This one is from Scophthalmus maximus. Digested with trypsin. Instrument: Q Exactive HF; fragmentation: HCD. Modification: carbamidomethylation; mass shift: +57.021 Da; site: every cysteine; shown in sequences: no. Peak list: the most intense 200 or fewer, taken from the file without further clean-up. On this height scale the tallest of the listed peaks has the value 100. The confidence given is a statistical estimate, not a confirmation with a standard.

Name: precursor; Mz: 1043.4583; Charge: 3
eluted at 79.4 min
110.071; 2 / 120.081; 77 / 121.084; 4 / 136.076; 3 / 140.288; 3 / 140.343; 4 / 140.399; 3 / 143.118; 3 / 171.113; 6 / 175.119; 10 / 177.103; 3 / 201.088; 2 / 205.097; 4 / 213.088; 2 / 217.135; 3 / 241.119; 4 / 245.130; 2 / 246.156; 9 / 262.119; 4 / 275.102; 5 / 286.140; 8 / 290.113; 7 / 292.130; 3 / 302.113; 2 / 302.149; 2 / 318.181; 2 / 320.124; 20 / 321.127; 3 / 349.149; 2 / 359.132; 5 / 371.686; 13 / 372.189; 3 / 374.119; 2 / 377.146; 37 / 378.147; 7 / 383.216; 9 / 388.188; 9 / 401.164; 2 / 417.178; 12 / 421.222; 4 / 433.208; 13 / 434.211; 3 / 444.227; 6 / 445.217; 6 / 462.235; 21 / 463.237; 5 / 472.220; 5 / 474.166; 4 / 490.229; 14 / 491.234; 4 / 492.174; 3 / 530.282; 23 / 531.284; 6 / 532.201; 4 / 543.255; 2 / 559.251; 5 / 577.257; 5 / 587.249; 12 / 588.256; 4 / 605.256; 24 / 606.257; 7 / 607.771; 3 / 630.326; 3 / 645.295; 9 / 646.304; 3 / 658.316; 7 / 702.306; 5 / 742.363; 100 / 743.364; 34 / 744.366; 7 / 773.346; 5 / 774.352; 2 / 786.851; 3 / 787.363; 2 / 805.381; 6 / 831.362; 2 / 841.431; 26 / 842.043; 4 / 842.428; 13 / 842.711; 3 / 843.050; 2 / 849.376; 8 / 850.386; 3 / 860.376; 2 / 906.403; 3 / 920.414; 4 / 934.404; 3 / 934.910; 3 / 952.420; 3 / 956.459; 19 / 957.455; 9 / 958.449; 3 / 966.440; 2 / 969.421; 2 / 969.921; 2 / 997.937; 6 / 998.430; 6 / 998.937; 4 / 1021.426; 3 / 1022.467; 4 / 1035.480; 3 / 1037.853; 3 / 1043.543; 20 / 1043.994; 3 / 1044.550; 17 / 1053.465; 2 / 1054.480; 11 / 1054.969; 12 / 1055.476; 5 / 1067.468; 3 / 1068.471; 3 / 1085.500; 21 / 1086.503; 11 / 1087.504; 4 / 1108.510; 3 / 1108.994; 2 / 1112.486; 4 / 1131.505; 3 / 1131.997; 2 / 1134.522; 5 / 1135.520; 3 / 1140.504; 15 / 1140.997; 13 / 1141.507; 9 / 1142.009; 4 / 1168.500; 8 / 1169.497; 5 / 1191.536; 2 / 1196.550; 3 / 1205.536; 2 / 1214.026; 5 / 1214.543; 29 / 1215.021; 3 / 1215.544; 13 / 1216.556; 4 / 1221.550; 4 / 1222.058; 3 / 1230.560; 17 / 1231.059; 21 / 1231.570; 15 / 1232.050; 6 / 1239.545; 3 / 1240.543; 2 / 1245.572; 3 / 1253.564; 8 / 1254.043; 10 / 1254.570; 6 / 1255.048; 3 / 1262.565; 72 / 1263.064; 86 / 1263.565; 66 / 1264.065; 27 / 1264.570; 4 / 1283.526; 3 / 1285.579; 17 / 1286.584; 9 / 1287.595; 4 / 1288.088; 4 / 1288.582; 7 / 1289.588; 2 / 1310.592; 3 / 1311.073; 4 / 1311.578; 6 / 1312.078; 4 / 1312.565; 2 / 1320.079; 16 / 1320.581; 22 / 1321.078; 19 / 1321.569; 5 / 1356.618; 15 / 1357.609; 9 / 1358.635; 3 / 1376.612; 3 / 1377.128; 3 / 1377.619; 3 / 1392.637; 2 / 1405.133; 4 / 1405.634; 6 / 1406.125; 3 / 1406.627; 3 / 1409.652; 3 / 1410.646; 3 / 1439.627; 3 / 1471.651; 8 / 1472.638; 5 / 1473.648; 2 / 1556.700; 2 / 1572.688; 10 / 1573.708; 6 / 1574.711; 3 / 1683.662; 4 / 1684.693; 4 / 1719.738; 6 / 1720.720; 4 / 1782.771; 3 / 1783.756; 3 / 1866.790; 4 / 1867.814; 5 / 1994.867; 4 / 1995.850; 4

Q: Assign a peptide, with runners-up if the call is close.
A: DGFGLDPFGDLGAFM[+15.9949]TDAAEEDVPDFHAR (prob. 0.99)

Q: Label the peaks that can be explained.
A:
ion	m/z
y1+	175.119
y2+	246.156
y3+	383.216
y4+	530.282
y6+	742.363
y6++	371.686
y7+	841.431
y7++	421.222
y8+	956.459
y9+	1085.500
y9++	543.255
y10+	1214.543
y10++	607.771
y11+	1285.579
y12+	1356.618
y13+	1471.651
y14+	1572.688
y14++	786.851
y15+	1719.738
y15++	860.376
y16+	1866.790
y17++	969.421
y18+	1994.867
y18++	997.937
y19++	1054.480
y21++	1140.504
y22++	1214.026
y24++	1320.079
y25++	1376.612
y26++	1405.133
b3+	320.124
b4+	377.146
b5+	490.229
b6+	605.256
b7+	702.306
b8+	849.376
b9+	906.403
b10+	1021.426
b11+	1134.522
b12+	1191.536
b13+	1262.565
b14+	1409.652
b15+	1556.700
y10-H2O+	1196.550
y19-CH4SO++	1022.467
y21-H2O++	1131.505
y22-NH3++	1205.536
y23-H2O++	1253.564
y23-NH3++	1254.043
y24-H2O++	1311.073
b3-H2O+	302.113
b4-H2O+	359.132
b5-H2O+	472.220
b6-H2O+	587.249
b8-H2O+	831.362
a3+	292.130
a4+	349.149
a5+	462.235
a6+	577.257
int GL-CO	143.118
int GL	171.113
int GF-CO	177.103
int AE	201.088
int GF	205.097
int DP	213.088
int PF-CO	217.135
int PF	245.130
int GFG	262.119
int GLD	286.140
int PFG	302.149
int FGL	318.181
int EED	374.119
int AAEE	401.164
int DPFG	417.178
int FGLD	433.208
imm H	110.071
imm F	120.081
imm F 13C	121.084
b3+ 13C	321.127
y6++ 13C	372.189
b4+ 13C	378.147
int FGLD 13C	434.211
a5+ 13C	463.237
b5+ 13C	491.234
y4+ 13C	531.284
b6-H2O+ 13C	588.256
b6+ 13C	606.257
y6+ 13C	743.364
y6+ 13C2	744.366
y7+ 13C	842.428
b8+ 13C	850.386
y8+ 13C	957.455
y17++ 13C	969.921
y18++ 13C	998.430
y18++ 13C2	998.937
y9+ 13C	1086.503
y9+ 13C2	1087.504
y21-H2O++ 13C	1131.997
b11+ 13C	1135.520
y21++ 13C	1140.997
y21++ 13C2	1141.507
y21++ 13C3	1142.009
y10+ 13C	1215.544
y10+ 13C2	1216.556
b13+ 13C	1263.565
b13+ 13C2	1264.570
y11+ 13C	1286.584
y11+ 13C2	1287.595
y24-H2O++ 13C	1311.578
y24-H2O++ 13C2	1312.078
y24++ 13C	1320.581
y24++ 13C2	1321.078
y24++ 13C3	1321.569
y26++ 13C	1405.634
y26++ 13C2	1406.125
y26++ 13C3	1406.627
b14+ 13C	1410.646